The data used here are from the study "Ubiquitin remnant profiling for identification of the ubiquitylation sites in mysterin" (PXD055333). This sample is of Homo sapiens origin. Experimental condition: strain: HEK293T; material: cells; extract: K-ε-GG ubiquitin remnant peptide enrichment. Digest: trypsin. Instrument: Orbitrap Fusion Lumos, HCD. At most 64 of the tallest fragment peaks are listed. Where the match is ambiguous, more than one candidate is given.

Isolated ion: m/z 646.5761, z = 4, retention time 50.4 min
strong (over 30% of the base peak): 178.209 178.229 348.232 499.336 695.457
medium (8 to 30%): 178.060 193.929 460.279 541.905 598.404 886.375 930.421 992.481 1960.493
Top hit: APVSIC(cam)GGGENTSK(gg)SAEEPVVRPK, probability 0.60; else anything else, probability 0.40
Neutral mass: 2582.275 Da
Peak annotations: 499.336 (y4), 598.404 (y5), 695.457 (y6), 348.232 (y6^2)